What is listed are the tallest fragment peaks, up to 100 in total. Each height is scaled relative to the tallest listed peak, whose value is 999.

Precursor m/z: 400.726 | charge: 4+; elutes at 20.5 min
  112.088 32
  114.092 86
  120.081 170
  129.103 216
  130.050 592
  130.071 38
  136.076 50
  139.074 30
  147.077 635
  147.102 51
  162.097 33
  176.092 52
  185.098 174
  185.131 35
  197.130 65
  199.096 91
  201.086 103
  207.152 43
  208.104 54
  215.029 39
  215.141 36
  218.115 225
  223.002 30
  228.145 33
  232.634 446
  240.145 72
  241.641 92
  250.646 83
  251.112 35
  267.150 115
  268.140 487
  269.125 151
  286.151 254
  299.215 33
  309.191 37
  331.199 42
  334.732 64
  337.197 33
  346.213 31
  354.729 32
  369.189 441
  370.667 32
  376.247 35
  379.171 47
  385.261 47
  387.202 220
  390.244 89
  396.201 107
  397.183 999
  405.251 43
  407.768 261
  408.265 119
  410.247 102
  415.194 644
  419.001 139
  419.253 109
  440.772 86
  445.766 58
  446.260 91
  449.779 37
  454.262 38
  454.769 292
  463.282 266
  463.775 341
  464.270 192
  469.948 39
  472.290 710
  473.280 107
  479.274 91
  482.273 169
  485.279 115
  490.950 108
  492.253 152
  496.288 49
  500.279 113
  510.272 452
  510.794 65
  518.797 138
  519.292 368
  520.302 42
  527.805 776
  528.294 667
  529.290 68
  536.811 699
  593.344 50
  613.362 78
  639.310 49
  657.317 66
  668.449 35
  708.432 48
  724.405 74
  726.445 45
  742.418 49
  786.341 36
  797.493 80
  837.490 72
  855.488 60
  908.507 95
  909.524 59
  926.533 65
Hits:
1) ERELEEARKKLAQ - near certain, 99%
Modifications: none; Chemical formula: C67H118N22O23; Theoretical neutral mass: 1598.8740 Da; Share of listed intensity explained: 59%; Cleavages seen: 9 of 12; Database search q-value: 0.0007; Order taken from the database: A7-K10
Identified fragments: 112.088 -> immonium R-NH3, 130.050 -> y1-NH3, 147.077 -> y1, 185.131 -> internal LA, 199.096 -> b3-H2O++, 201.086 -> y2-NH3, 208.104 -> b3++, 218.115 -> y2, 228.145 -> internal AR, 268.140 -> b2-H2O, 269.125 -> b2-NH3, 286.151 -> b2, 331.199 -> y3, 387.202 -> a3, 397.183 -> b3-H2O, 407.768 -> y7++, 415.194 -> b3, 463.282 -> y8-H2O++, 463.775 -> y8-NH3++, 472.290 -> y8++, 485.279 -> b12+++, 490.950 -> y12+++, 510.272 -> b4-H2O, 527.805 -> y9-H2O++, 528.294 -> y9-NH3++, 536.811 -> y9++, 593.344 -> y10++, 639.310 -> b5-H2O, 657.317 -> b5, 797.493 -> y7-NH3, 926.533 -> y8-NH3

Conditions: The sample was sourced from Homo sapiens. Sample details: material: blood serum; clinical group: healthy; extract: endogenous peptides (below 10 kDa ultrafiltrate, C18 desalted). Proteolytic digestion was not part of the sample preparation. Measurements were performed with Q Exactive HF as the instrument.